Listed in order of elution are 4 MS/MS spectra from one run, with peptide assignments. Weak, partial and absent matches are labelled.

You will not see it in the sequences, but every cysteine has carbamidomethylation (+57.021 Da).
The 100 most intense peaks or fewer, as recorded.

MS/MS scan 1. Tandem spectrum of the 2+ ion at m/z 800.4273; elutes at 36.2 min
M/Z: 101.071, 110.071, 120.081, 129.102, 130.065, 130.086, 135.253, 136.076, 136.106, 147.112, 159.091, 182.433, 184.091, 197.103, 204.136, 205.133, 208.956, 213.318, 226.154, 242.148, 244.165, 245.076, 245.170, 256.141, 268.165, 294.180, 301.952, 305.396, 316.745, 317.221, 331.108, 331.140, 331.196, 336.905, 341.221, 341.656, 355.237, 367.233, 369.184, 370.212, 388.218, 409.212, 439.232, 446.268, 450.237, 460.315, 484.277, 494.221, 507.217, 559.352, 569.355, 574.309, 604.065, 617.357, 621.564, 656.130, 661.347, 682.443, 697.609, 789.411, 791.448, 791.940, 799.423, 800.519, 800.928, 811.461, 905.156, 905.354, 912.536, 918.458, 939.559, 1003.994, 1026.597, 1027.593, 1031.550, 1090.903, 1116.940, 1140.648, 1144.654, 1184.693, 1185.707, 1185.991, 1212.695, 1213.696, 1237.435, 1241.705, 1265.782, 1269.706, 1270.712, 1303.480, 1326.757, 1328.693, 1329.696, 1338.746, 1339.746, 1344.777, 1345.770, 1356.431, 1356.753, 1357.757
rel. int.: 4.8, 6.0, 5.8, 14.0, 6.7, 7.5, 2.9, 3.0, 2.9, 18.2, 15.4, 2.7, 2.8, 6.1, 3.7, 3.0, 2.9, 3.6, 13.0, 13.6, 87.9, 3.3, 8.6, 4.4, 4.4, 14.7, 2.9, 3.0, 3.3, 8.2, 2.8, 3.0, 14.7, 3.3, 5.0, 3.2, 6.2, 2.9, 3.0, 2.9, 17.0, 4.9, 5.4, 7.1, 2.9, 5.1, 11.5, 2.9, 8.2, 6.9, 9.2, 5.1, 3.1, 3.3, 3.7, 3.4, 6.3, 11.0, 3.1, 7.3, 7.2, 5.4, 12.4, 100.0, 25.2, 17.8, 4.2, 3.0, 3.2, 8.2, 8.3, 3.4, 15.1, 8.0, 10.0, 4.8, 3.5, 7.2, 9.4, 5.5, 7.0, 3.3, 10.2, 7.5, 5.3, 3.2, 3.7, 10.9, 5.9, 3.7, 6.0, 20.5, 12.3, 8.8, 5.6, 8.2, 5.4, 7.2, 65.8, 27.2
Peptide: (ac)-GRTVIIEQSWGSPK, probability 99%
Elemental formula: C71H114N20O22 | Measured neutral mass: 1598.840 Da
Assigned peaks: immonium Q (101.071), y1-H2O (129.102), y1-NH3 (130.086), y1 (147.112), immonium W (159.091), y2-H2O (226.154), y2 (244.165), y2+i (245.170), b2 (256.141), int. SWG (331.140), y3 (331.196), y4 (388.218), b4-NH3 (439.232), int. IIEQ (484.277), b7 (811.461)

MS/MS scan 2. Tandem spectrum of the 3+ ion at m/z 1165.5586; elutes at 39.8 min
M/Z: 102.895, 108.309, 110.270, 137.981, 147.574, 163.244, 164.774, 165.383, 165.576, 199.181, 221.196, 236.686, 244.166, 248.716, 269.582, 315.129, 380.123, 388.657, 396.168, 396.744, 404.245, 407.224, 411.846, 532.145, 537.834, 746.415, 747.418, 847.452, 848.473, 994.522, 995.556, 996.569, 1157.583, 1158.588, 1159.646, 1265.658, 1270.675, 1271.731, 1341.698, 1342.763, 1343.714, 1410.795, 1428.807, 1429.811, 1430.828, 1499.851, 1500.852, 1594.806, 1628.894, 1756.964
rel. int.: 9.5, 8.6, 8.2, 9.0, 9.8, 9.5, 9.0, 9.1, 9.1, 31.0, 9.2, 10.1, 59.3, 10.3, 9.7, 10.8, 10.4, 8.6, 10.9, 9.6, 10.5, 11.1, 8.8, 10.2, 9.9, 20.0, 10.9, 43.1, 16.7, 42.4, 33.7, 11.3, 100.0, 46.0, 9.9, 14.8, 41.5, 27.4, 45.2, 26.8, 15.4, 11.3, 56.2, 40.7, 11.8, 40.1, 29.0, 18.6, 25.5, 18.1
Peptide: LLNEASTTHHCVETGSQEASAIYFTSGTSGLPK with an M+1 precursor, probability 60%
Measured neutral mass: 3493.654 Da (M+1 peak)
Assigned peaks: a2 (199.181), y2 (244.166), int. NEA (315.129), y9 (847.452), y10 (994.522), y11 (1157.583), y11+i (1158.588), y12 (1270.675), y13 (1341.698)

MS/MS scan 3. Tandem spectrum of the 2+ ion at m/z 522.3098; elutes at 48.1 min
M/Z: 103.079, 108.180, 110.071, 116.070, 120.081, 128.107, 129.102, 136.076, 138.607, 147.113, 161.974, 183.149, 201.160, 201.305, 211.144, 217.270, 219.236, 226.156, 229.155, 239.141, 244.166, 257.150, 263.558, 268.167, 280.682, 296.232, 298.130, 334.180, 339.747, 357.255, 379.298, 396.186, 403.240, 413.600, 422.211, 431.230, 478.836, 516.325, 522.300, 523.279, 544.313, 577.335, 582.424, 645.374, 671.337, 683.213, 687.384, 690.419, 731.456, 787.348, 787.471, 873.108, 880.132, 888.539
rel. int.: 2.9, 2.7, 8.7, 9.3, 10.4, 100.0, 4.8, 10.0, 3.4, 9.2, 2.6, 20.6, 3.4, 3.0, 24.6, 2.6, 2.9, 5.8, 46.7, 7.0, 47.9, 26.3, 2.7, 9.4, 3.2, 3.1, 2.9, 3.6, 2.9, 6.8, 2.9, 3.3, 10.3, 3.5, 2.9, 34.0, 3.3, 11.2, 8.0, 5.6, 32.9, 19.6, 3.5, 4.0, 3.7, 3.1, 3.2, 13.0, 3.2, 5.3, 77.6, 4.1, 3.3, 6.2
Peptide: (ac)-LTPIGYIPK, probability 99%
Elemental formula: C51H82N10O13 | Measured neutral mass: 1042.605 Da
Assigned peaks: a1 (128.107), y1-H2O (129.102), immonium Y (136.076), y1 (147.113), int. PI-CO (183.149), int. PI (211.144), y2-H2O (226.156), a2 (229.155), b2-H2O (239.141), y2 (244.166), b2 (257.150), int. PIG (268.167), int. PIGY (431.230), int. PIGYI (544.313), y5 (577.335), y6 (690.419), y7 (787.471)

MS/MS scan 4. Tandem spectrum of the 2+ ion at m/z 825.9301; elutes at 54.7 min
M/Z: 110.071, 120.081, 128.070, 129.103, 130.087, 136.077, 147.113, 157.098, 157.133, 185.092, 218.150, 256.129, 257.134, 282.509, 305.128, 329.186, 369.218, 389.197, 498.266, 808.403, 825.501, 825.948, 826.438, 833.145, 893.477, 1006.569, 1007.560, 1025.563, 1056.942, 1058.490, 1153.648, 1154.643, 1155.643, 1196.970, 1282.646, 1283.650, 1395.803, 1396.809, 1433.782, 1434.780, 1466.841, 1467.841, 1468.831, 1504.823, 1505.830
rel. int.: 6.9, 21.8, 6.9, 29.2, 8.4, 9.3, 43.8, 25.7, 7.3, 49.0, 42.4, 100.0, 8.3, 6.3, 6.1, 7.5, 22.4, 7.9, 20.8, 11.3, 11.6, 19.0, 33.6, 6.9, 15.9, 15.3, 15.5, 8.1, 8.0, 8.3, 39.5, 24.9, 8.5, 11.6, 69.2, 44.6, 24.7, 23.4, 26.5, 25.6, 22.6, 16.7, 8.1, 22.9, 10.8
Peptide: (ac)-AAALEFLNRFEEAK, probability 90%
Elemental formula: C75H115N19O23 | Measured neutral mass: 1649.846 Da
Assigned peaks: immonium F (120.081), y1-H2O (129.103), y1-NH3 (130.087), y1 (147.113), a2 (157.098), b2 (185.092), y2 (218.150), b3 (256.129), b3+i (257.134), y3-H2O (329.186), b4 (369.218), y10 (1282.646), y10+i (1283.650)

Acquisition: In terms of species, the sample is from Homo sapiens. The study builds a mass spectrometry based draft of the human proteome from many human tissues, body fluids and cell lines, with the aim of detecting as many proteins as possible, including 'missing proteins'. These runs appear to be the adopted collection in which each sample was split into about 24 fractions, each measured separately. Protein digestion was performed with trypsin. Ions fragmented via HCD.